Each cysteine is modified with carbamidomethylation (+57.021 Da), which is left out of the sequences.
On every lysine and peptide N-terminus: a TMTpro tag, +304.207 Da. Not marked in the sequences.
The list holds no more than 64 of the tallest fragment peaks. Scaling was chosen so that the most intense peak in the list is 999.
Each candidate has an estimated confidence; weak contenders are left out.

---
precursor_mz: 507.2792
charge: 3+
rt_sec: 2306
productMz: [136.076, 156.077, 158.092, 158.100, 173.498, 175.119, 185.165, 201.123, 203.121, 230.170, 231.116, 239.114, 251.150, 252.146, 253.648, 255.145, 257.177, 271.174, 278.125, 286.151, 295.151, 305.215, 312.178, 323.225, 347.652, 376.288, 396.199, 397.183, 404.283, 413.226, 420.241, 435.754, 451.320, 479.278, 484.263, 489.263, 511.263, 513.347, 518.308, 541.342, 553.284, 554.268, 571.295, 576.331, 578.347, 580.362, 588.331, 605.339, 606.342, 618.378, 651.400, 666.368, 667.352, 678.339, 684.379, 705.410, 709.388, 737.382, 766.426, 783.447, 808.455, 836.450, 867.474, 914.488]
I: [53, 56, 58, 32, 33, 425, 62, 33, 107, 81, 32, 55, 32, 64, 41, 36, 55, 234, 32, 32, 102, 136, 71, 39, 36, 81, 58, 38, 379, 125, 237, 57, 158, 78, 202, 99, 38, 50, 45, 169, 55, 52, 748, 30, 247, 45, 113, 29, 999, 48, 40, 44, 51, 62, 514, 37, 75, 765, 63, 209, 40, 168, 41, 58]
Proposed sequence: DSVMVLSATHR
Conf.: 99%
PTMs: only the fixed ones; Formula: C58[13C]7H111N17[15N]2O20S; Precursor mass error: +0.6 ppm; Bond coverage: 9 of 10; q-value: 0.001; Measured neutral mass: 1518.816 Da
Annotation:
y(1)-NH3+	158.092
y(1)+	175.119
int(LS)	201.123
int(VM-CO)	203.121
int(VM)	231.116
int(TH)	239.114
y(5)++	286.151
y(2)-NH3+	295.151
whole tag	305.215
y(2)+	312.178
y(3)-NH3+	396.199
int(SATH)	397.183
y(3)+	413.226
b(1)+	420.241
a(2)+	479.278
y(4)+	484.263
b(2)-H2O+	489.263
y(5)-H2O+	553.284
y(5)-NH3+	554.268
y(5)+	571.295
a(3)+	578.347
b(3)-H2O+	588.331
b(3)+	606.342
y(6)-H2O+	666.368
y(6)-NH3+	667.352
y(6)+	684.379
a(4)+	709.388
b(4)+	737.382
y(7)-NH3+	766.426
y(7)+	783.447
a(5)+	808.455
b(5)+	836.450
y(8)+	914.488

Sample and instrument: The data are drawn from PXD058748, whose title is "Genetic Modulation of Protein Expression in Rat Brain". Sample organism: Rattus norvegicus. Conditions of this sample: material: whole brain. Digest: trypsin. The instrument in this experiment was Orbitrap Fusion; ions were fragmented by HCD.